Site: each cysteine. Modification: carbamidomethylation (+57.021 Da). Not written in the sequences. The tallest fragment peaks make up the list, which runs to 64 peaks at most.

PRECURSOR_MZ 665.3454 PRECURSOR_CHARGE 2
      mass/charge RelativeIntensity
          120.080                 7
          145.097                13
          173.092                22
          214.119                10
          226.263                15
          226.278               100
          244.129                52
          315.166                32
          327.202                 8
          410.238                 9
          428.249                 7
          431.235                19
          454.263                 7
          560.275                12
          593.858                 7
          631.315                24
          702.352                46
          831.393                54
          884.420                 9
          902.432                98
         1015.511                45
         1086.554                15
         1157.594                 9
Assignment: TAAALAEAAEGAAGR 90%
PTMs: none
Molecular formula: C54H92N18O21
Calculated monoisotopic mass: 1328.6684 Da
Precursor mass error: +5.9 ppm
Intensity explained: 78%
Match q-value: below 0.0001
Protein match: Uncharacterized protein (CHLRE_18g749797v5, A0A2K3CNK3)
Protein's organism: Chlamydomonas reinhardtii
Observed mass: 1328.676 Da
Annotated peaks: y(10) (902.432); y(9) (831.393); b(3) (244.129); y(8) (702.352); y(11) (1015.511); b(4) (315.166); y(7) (631.315); b(2) (173.092); y(5) (431.235); y(12) (1086.554); a(2) (145.097); y(6) (560.275); internal AAA (214.119); b(5)-H2O (410.238); y(13) (1157.594); y(10)-H2O (884.420); internal AAAL (327.202); b(5) (428.249)

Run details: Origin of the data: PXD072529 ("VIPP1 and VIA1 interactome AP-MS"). Species listed for the study: Synechocystis sp. PCC 6803 and Chlamydomonas reinhardtii. Peptides were generated by digestion with trypsin. Fragmentation was carried out by HCD.